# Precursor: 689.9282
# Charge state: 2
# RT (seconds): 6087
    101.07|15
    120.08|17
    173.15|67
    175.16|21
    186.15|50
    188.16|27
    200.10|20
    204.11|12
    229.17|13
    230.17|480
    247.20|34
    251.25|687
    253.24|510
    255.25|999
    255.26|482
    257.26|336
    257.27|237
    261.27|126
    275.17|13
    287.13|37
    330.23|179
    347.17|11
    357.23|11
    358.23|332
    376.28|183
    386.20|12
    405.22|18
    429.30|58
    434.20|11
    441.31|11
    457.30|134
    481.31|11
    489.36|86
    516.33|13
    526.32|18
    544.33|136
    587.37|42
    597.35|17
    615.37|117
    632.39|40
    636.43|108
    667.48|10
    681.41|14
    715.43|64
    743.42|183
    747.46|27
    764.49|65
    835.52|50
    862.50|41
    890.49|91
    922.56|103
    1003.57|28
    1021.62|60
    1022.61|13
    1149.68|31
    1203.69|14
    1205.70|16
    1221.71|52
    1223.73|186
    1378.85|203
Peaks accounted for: 101.07 (Q immonium) | 120.08 (F immonium) | 230.17 (cleaved tag) | 287.13 (int. SAQ) | 330.23 (a1) | 347.17 (int. AQF) | 358.23 (b1) | 376.28 (y1) | 386.20 (int. VSAQ) | 429.30 (a2) | 434.20 (int. SAQF) | 457.30 (b2) | 489.36 (y2) | 516.33 (a3) | 526.32 (b3-H2O) | 544.33 (b3) | 587.37 (a4) | 597.35 (b4-H2O) | 615.37 (b4) | 636.43 (y3) | 681.41 (prec-NH3++) | 715.43 (a5) | 743.42 (b5) | 747.46 (y4-NH3) | 764.49 (y4) | 835.52 (y5) | 862.50 (a6) | 890.49 (b6) | 922.56 (y6) | 1003.57 (b7) | 1021.62 (y7) | 1378.85 (prec)
Possible sequences:
  [TMT6plex]-QVSAQFLK[TMT6plex] 99%
Modified residues: a TMT 6/10/11-plex tag on the N-terminus and a TMT 6/10/11-plex tag on K8 | Chemical formula: C58[13C]8H109N13[15N]2O16 | Calculated monoisotopic mass: 1377.8386 Da | Precursor mass error: +2.4 ppm | Matched intensity: 42% | Bonds covered: 7 of 7 | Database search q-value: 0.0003 | Measured neutral mass: 1377.842 Da | Order not shown by the fragments: none

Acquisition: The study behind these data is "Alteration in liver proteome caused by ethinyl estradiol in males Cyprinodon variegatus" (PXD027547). The biological source of the sample is Cyprinodon variegatus. Digestion: trypsin. The mass spectrometer was LTQ Orbitrap Elite.